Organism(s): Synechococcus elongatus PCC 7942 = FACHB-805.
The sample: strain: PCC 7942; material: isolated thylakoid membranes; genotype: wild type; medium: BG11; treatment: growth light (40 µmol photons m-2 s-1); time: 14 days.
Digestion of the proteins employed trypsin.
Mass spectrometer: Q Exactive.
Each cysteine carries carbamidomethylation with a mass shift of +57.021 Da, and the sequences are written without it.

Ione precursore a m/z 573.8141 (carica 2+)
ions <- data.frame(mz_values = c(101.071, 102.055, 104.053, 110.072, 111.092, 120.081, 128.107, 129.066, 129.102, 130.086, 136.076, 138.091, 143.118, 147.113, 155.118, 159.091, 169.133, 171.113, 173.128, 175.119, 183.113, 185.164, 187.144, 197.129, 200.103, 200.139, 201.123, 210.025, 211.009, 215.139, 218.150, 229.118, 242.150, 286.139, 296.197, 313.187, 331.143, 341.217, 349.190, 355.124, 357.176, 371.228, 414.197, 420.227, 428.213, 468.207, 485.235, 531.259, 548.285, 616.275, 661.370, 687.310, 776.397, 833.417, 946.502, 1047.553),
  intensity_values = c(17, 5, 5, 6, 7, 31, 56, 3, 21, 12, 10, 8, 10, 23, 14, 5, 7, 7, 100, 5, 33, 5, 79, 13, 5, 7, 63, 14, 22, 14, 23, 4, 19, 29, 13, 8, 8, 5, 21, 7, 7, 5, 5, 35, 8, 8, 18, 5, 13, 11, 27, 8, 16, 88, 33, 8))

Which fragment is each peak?
  147.113 y1 +K
  218.150 y2 +A
  349.190 y3 +M
  420.227 y4 +A
  548.285 y5 +Q
  661.370 y6 +L
  776.397 y7 +D
  833.417 y8 +G
  946.502 y9 +I
  1047.553 y10 +T
  201.123 b2 +VT
  371.228 b4 +IG
  129.102 y1-H2O
  130.086 y1-NH3
  200.139 y2-H2O
  531.259 y5-NH3
  183.113 b2-H2O
  296.197 b3-H2O
  173.128 a2
  143.118 internal IG-CO
  171.113 internal IG
  187.144 internal TI-CO
  197.129 internal TI-H2O
  200.103 internal QA
  215.139 internal TI
  229.118 internal DL
  242.150 internal LQ
  286.139 internal IGD
  313.187 internal LQA
  331.143 internal QAM
  357.176 internal DLQ
  414.197 internal GDLQ
  428.213 internal DLQA
  101.071 imm(Q)
  104.053 imm(M)

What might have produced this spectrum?
VTIGDLQAMAK
Confidence: almost certain

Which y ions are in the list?
y1, y2, y3, y4, y5, y6, y7, y8, y9 and y10.

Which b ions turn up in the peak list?
b2 and b4.